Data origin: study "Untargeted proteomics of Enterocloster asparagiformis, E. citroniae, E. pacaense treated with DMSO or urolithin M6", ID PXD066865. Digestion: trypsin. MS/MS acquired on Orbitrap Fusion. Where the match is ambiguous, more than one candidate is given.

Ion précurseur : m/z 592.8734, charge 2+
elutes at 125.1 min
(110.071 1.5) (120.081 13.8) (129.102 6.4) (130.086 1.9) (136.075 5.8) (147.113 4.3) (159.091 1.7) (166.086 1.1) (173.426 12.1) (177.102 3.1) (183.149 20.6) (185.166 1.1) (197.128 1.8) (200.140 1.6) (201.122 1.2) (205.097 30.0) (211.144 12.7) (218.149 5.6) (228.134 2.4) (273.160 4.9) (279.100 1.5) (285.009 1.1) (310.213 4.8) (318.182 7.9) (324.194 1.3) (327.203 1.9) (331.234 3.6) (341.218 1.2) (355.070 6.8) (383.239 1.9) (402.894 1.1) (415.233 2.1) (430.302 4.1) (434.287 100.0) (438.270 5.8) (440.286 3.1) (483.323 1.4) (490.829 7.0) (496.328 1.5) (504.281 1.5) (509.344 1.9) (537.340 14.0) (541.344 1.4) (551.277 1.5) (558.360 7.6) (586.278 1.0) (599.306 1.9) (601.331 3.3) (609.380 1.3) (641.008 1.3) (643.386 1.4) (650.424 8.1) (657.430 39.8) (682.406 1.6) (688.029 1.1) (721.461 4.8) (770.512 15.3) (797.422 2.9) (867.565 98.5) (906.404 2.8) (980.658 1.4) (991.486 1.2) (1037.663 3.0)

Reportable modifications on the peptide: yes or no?
No, there is none to report.

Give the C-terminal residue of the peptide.
Lysine (K)

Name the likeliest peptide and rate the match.
FGLPIVQVIAK
Conf.: confident, 99%
Runners-up: nothing close

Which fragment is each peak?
{"147.11": "y1", "218.15": "y2", "331.23": "y3", "430.30": "y4", "558.36": "y5", "657.43": "y6", "770.51": "y7", "867.57": "y8", "434.29": "y8^2", "980.66": "y9", "490.83": "y9^2", "1037.66": "y10", "205.10": "b2", "318.18": "b3", "415.23": "b4", "129.10": "y1-18", "130.09": "y1-17", "200.14": "y2-18", "201.12": "y2-17", "609.38": "b6-18", "177.10": "a2", "183.15": "int(LP-28)", "211.14": "int(LP)", "228.13": "int(VQ)", "310.21": "int(PIV)", "327.20": "int(VQV)", "341.22": "int(IVQ)", "438.27": "int(PIVQ)", "440.29": "int(IVQV)", "537.34": "int(PIVQV)", "650.42": "int(PIVQVI)", "120.08": "F immonium"}